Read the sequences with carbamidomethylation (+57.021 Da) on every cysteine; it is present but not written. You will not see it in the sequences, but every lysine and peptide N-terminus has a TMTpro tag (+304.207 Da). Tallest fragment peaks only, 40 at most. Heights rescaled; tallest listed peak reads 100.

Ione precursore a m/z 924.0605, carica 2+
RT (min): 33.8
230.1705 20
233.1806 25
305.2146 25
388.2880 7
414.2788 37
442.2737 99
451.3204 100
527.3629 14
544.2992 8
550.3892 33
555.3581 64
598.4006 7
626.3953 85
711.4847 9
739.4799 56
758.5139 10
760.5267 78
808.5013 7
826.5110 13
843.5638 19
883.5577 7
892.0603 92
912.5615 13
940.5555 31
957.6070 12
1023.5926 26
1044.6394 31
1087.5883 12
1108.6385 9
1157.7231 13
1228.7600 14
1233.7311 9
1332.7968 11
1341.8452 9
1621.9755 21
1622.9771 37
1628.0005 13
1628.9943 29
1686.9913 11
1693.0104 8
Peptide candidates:
* HLAISNM[Oxidation]PLVK, 99%
Calculated mass: 1846.0996 Da; Bond coverage: 9 of 10; Protein match: Endoplasmic reticulum aminopeptidase 1 (ERAP1, Q9NZ08); Position in protein: 213-223; Measured neutral mass: 1846.106 Da
Peak annotations:
| m/z | ion |
|---|---|
| 305.2146 | whole tag |
| 414.2788 | a1 |
| 442.2737 | b1 |
| 451.3204 | y1 |
| 527.3629 | a2 |
| 544.2992 | b7++ |
| 550.3892 | y2 |
| 555.3581 | b2 |
| 598.4006 | a3 |
| 626.3953 | b3 |
| 711.4847 | a4 |
| 739.4799 | b4 |
| 760.5267 | y4 |
| 808.5013 | b5-H2O |
| 826.5110 | b5 |
| 843.5638 | y5-CH4SO |
| 892.0603 | precursor-CH4SO++ |
| 912.5615 | a6 |
| 940.5555 | b6 |
| 957.6070 | y6-CH4SO |
| 1023.5926 | b7-CH4SO |
| 1044.6394 | y7-CH4SO |
| 1087.5883 | b7 |
| 1108.6385 | y7 |
| 1157.7231 | y8-CH4SO |
| 1228.7600 | y9-CH4SO |
| 1233.7311 | b9-CH4SO |
| 1332.7968 | b10-CH4SO |
| 1341.8452 | y10-CH4SO |

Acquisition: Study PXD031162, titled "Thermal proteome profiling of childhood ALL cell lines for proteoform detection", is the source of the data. The sample comes from Homo sapiens. Sample conditions: material: cells; health: childhood B cell precursor acute lymphoblastic leukemia; extract: soluble protein after heat treatment; fraction: 56. Protease used: trypsin. For these measurements the instrument was Q Exactive HF and fragmentation was done by HCD.